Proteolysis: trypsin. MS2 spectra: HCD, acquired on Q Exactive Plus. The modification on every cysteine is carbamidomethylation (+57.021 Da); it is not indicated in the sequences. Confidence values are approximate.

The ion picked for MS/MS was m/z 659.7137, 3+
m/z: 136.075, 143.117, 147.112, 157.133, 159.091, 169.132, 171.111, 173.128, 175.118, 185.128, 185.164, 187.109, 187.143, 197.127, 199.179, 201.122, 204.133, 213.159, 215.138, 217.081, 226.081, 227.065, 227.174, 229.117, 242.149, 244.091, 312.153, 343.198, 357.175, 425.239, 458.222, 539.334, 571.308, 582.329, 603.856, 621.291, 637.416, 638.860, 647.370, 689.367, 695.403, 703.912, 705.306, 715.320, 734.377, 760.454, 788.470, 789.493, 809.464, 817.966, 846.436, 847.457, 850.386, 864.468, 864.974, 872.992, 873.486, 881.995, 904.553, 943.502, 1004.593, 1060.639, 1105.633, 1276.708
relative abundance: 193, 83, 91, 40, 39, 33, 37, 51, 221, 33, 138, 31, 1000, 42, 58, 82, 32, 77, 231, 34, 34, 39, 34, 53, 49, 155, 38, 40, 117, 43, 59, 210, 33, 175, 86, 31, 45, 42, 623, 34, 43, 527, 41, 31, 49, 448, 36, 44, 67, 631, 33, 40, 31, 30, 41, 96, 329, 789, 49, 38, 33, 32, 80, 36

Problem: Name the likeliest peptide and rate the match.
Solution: TLQDLISEGVAGRHILVR
Confidence: 99%

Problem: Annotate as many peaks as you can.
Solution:
187.143	a_2
881.995	y_16 2+
817.966	y_15 2+
647.370	y_12 2+
703.912	y_13 2+
760.454	y_14 2+
873.486	y_16-NH3 2+
215.138	b_2
175.118	y_1
539.334	y_10 2+
244.091	internal QD
185.164	internal LV-CO
357.175	internal LQD
872.992	y_16-H2O 2+
603.856	y_11 2+
143.117	internal VA-CO
201.122	internal IS
213.159	internal LV
458.222	b_4
199.179	internal LI-CO
229.117	internal DL
173.128	internal IS-CO
242.149	internal LQ
637.416	y_5
695.403	y_13-NH3 2+
638.860	y_12-NH3 2+
197.127	b_2-H2O
343.198	b_3
171.111	internal VA
1276.708	y_12-NH3
217.081	internal SE
227.174	internal LI
571.308	b_5
1060.639	y_10-NH3

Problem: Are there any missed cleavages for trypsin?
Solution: 1; cleavage was missed after R13.

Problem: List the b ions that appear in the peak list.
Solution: b2, b3, b4 and b5.

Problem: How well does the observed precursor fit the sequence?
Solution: The deviation from the calculated m/z of 659.7128 is +1.3 ppm.

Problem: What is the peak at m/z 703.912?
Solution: It is y_13 2+ at m/z 703.912: the last 13 residues (ISEGVAGRHILVR), charge 2+.